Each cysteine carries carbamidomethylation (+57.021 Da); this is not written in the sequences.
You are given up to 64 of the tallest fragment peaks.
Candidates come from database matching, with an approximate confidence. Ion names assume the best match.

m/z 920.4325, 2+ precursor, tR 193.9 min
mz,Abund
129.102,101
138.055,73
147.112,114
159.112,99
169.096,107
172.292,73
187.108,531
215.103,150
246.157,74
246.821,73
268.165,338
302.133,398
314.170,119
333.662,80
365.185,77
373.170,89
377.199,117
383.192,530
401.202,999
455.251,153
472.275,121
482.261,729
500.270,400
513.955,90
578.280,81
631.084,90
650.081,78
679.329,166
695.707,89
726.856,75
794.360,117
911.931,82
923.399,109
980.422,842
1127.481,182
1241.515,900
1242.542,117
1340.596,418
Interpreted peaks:
147.11,y_1 +K
377.20,y_3 +TE
578.28,y_5 +SN
679.33,y_6 +T
794.36,y_7 +D
923.40,y_8 +E
980.42,y_9 +G
1127.48,y_10 +F
1241.52,y_11 +N
1340.60,y_12 +V
187.11,b_2 +VS
401.20,b_4 +VD
500.27,b_5 +V
129.10,y_1-H2O
169.10,b_2-H2O
268.17,b_3-H2O
383.19,b_4-H2O
482.26,b_5-H2O
159.11,a_2
472.28,a_5
911.93,p-NH3(2+)
215.10,int(VD)
302.13,int(SVD)
314.17,int(VDV)
Best match: VSVDVVNFGEDTSNTEK (99%)
Modified residues: none; Chemical formula: C77H122N20O32; Monoisotopic mass: 1838.8534 Da; Error: -1.6 ppm; Matched intensity: 86%; Backbone bonds with an ion: 12 of 16; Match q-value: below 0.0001; Neutral mass: 1838.850 Da; Stretches of unproven order: V1-S2, V3-D4, S13-N14, T15-E16

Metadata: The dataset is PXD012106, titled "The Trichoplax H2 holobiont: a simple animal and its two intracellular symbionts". The material is from Trichoplax sp. H2. Conditions of this sample: material: whole animals. Proteolytic enzyme: trypsin. The instrument in this experiment was Q Exactive; ions were fragmented by HCD.